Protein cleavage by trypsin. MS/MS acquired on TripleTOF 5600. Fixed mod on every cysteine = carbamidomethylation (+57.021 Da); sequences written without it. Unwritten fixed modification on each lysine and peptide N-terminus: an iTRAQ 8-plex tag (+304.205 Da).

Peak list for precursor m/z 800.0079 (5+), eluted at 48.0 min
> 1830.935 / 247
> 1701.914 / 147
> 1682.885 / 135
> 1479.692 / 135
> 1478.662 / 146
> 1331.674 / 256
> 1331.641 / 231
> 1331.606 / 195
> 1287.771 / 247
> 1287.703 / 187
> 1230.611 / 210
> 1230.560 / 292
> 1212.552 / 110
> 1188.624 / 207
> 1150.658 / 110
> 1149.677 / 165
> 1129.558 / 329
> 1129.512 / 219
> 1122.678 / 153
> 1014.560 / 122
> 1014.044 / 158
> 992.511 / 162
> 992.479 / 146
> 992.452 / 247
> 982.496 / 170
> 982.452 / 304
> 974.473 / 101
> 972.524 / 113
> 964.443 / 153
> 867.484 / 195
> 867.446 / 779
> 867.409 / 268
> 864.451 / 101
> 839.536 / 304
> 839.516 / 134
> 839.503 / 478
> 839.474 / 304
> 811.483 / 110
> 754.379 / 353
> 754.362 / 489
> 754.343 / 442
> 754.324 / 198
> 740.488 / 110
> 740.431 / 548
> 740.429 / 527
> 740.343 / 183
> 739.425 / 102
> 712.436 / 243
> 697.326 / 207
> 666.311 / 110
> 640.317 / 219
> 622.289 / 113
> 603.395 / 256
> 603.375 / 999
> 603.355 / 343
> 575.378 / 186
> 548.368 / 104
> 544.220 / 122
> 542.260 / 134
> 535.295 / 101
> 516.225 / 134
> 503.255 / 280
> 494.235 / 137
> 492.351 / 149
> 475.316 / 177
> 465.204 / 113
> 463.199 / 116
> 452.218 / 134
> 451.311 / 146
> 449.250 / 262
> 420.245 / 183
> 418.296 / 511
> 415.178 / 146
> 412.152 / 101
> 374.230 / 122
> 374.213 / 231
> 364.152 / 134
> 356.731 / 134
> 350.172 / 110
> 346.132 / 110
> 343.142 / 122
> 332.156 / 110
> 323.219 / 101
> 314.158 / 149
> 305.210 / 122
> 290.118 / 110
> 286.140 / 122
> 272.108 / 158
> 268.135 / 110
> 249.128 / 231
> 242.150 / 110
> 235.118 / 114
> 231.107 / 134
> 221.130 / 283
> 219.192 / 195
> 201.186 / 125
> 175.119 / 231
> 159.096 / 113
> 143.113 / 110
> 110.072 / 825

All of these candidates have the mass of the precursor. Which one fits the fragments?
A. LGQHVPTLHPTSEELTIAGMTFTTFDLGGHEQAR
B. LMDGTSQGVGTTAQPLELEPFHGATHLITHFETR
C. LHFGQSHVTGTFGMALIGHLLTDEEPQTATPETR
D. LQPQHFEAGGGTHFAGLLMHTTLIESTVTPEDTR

Answer A: LGQHVPTLHPTSEELTIAGMTFTTFDLGGHEQAR. b and y ion matches: 21 for A, 2 for B, 3 for C and 3 for D.

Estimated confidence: 99%
Assignments: 110.072 = imm H | 175.119 = y1 | 235.118 = internal HP | 242.150 = internal IAG | 286.140 = internal PTS | 290.118 = internal GMT | 305.210 = whole tag | 350.172 = internal TFT | 364.152 = internal TFD | 374.213 = y3 | 415.178 = internal PTSE | 418.296 = b1 | 449.250 = internal PTLH | 475.316 = b2 | 503.255 = y4 | 544.220 = internal PTSEE | 575.378 = a3 | 603.375 = b3 | 640.317 = y5 | 666.311 = y12++ | 697.326 = y6 | 712.436 = a4 | 740.431 = b4 | 754.362 = y7 | 839.503 = b5 | 867.446 = y8 | 964.443 = y9-H2O | 972.524 = b15++ | 982.452 = y9 | 1014.044 = b16-H2O++ | 1129.558 = y10 | 1212.552 = y11-H2O | 1230.611 = y11 | 1287.771 = b9 | 1331.641 = y12 | 1701.914 = b13 | 1830.935 = b14